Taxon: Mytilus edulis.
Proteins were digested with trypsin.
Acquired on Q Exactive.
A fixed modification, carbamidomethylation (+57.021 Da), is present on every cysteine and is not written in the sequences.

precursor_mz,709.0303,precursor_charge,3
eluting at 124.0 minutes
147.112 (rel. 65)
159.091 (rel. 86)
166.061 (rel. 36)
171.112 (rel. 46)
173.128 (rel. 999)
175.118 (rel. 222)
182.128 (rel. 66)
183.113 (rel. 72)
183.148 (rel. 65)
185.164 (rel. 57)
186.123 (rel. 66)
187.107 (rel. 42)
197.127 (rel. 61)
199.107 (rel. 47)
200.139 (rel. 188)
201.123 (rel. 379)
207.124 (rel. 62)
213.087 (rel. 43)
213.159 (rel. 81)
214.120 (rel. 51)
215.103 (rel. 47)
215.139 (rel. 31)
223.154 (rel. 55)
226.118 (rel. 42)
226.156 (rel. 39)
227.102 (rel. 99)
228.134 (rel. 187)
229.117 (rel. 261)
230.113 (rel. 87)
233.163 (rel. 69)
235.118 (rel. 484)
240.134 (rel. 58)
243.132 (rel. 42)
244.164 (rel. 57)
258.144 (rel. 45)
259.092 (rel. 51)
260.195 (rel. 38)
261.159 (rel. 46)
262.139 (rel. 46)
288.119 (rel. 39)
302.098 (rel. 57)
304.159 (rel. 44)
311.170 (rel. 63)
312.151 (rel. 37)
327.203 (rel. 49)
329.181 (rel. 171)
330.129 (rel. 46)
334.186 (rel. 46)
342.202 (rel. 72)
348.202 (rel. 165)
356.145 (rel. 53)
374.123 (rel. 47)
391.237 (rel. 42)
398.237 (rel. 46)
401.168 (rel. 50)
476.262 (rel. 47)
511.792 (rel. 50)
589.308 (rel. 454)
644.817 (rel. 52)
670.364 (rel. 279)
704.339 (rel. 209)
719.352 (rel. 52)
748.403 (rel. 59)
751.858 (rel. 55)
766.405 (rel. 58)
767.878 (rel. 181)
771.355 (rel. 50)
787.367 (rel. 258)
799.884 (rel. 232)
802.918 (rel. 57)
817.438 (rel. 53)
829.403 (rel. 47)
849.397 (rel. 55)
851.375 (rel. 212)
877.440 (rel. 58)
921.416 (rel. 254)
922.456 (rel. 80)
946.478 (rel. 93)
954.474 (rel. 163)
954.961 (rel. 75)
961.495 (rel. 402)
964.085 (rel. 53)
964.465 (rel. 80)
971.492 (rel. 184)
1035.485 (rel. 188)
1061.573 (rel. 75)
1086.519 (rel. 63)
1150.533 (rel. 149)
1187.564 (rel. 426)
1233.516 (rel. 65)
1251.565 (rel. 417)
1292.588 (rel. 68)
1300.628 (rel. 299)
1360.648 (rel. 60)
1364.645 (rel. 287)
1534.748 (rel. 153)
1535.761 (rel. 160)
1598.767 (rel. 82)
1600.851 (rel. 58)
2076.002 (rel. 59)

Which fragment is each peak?
y(1) +R	175.12
y(2) +E	304.16
y(4) +WV	589.31
y(5) +D	704.34
y(6) +M(+15.99)	851.38
y(7) +I	964.47
y(8) +A	1035.49
y(9) +D	1150.53
y(10) +T	1251.57
y(11) +I	1364.65
y(13) +PH	1598.77
y(13)^2	799.88
b(2) +TV	201.12
b(3) +Q	329.18
y(6)-64	787.37
y(8)-64	971.49
y(9)-64	1086.52
y(10)-64	1187.56
y(16)-17^2	954.47
b(2)-18	183.11
b(3)-18	311.17
b(3)-17	312.15
a(2)	173.13
int. TDA	288.12
int. VQV	327.20
int. VPH	334.19
int. PHI	348.20
imm W	159.09

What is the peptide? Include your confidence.
1. TVQVVPHITDAIM(+15.99)DWVER (0.99)

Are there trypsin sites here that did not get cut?
None.